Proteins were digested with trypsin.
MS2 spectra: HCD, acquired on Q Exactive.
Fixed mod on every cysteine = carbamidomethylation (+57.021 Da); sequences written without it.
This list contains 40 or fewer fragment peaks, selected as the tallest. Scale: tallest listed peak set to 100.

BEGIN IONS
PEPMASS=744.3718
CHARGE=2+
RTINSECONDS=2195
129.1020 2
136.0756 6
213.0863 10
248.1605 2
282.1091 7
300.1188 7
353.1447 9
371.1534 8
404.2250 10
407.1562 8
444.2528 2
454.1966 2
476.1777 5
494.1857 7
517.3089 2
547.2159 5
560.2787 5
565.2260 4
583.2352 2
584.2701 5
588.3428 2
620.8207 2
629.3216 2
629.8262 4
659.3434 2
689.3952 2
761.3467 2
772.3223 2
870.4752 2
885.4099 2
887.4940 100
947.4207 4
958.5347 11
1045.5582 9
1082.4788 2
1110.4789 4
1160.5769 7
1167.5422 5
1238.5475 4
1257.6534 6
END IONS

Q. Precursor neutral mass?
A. Mass (neutral) 1486.729 Da, computed as (m/z − 1.00728) × 2.

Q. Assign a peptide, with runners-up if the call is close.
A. [Acetyl]-STPDSAPTTAIGTAR 0.99

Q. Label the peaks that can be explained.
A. y(9) (887.4940); y(10) (958.5347); b(2)-H2O (213.0863); y(4) (404.2250); y(11) (1045.5582); internal PDSA (371.1534); y(12) (1160.5769); internal PDS-H2O (282.1091); internal PDS (300.1188); y(13) (1257.6534); y(9)++ (444.2528); y(5) (517.3089); y(7) (689.3952); b(6)-H2O (583.2352); y(13)++ (629.3216); y(13)-NH3++ (620.8207); y(6) (588.3428); y(9)-NH3 (870.4752)